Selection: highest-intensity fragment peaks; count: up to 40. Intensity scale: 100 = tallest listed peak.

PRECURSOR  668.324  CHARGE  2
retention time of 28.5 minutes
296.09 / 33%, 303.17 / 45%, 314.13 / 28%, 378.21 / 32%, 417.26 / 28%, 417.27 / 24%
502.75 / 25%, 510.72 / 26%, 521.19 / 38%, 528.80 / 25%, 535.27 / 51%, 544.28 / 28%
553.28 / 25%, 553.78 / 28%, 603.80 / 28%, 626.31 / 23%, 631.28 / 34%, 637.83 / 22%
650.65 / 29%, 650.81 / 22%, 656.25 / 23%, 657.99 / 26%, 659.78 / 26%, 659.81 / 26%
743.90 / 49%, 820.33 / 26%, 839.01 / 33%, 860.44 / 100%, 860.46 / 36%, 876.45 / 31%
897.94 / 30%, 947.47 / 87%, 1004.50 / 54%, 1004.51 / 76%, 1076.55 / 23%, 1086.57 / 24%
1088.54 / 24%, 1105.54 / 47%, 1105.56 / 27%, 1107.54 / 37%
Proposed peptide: ETTGSSEDLLQR
Conf.: 0.99
Close rivals: nothing close
Molecular formula: C53H90N16O24
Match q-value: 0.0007
Order not shown by the fragments: S6-L10, Q11-R12
Fragment ions: y2 (303.17); b3-H2O (314.13); y6-H2O^2 (378.21); y9^2 (502.75); y11^2 (603.80); prec-NH3^2 (659.81); y7 (860.44); y8 (947.47); y9 (1004.50); y10 (1105.54)

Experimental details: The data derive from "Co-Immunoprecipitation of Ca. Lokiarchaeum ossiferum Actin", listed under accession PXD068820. Organism(s): Candidatus Lokiarchaeum ossiferum. Experimental condition: material: formaldehyde-crosslinked cell lysate; treatment: anti-Lokiactin antibody pull-down; extract: immunoprecipitation, on-bead digest. Enzyme: trypsin. The instrument in this experiment was timsTOF HT.